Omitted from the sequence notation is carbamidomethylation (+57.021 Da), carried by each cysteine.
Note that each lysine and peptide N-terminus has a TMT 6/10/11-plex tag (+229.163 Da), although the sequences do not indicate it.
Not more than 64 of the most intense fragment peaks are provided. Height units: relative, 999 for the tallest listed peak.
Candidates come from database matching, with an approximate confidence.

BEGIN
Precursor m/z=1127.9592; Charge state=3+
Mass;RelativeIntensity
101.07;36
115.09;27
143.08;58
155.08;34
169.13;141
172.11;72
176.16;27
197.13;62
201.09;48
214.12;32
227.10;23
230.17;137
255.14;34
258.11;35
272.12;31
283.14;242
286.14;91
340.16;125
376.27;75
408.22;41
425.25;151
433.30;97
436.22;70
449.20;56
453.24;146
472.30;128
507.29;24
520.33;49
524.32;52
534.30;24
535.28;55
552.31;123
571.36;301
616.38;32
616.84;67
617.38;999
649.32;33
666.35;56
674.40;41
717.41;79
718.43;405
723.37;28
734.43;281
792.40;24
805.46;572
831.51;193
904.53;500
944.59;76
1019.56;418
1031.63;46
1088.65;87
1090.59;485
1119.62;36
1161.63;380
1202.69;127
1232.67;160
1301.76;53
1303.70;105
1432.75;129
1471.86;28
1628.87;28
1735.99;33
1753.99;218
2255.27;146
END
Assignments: y1 +K (376.27); y2 +G (433.30); y3 +S (520.33); y4 +P (617.38); y5 +T (718.43); y6 +L (831.51); y7 +L (944.59); y8 +S (1031.63); y9 +G (1088.65); y10 +N (1202.69); y11 +V (1301.76); y13 +GL (1471.86); y16 +PGQ (1753.99); b2 +EL (472.30); b3 +V (571.36); b4 +Y (734.43); b5 +A (805.46); b6 +V (904.53); b7 +D (1019.56); b8 +A (1090.59); b9 +A (1161.63); b10 +A (1232.67); b11 +A (1303.70); b12 +E (1432.75); b14 +PV (1628.87); y16-H2O (1735.99); internal-AA-CO (115.09); internal-AA (143.08); internal-PG (155.08); internal-PV-CO (169.13); internal-PV (197.13); internal-AE (201.09); internal-VN (214.12); internal-EP (227.10); internal-DAA (258.11); internal-AAE (272.12); internal-PGQ (283.14); internal-AVD (286.14); internal-PGQG (340.16); internal-YAVD (449.20); internal-PGQGL (453.24); internal-PGQGLV (552.31); immonium Q (101.07); whole tag (230.17)
Matches:
1) ELVYAVDAAAAEPVPGQGLVNGSLLTPSGK	confident, 99%
Modifications: only the fixed ones
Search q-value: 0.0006
Species: Nematostella vectensis

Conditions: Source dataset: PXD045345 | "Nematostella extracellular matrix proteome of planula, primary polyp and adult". Organism of origin: Nematostella vectensis. Sample conditions: material: decellularized mesoglea (extracellular matrix). Digestion of the proteins employed trypsin. The data come from Q Exactive.